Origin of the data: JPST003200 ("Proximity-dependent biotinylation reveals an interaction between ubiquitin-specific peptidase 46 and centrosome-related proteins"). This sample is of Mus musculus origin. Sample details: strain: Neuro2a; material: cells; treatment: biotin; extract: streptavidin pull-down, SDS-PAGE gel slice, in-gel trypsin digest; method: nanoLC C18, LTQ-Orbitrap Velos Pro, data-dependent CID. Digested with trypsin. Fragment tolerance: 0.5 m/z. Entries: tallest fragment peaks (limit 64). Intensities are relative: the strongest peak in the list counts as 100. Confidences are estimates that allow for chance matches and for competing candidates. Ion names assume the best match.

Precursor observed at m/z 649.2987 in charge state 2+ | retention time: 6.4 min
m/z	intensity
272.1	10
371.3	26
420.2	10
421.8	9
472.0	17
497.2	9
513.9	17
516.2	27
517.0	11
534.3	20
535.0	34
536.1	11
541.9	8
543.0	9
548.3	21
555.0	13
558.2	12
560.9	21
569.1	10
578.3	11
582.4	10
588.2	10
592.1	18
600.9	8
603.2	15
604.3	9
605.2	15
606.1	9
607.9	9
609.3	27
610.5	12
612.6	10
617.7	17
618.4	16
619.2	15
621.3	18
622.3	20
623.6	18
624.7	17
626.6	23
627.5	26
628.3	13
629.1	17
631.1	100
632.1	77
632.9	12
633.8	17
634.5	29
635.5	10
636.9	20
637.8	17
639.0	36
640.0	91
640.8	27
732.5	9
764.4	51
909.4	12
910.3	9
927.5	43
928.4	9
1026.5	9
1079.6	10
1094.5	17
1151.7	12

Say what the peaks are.
420.2 (y4), 548.3 (y5 +Q), 764.4 (y7 +SE), 927.5 (y8 +Y), 1026.5 (y9 +V), 272.1 (b3 +TVA), 371.3 (b4 +V), 534.3 (b5 +Y), 1094.5 (b10), 1151.7 (b11 +G), 909.4 (y8-H2O), 640.0 (parent-H2O++), 928.4 (y8 iso1)

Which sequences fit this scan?
TVAVYSEQDTGQ
Match confidence: 0.99

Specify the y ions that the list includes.
y4, y5, y7, y8 and y9.

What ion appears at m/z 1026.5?
Identity of m/z 1026.5: y9 - the last 9 residues (VYSEQDTGQ), charge 1+.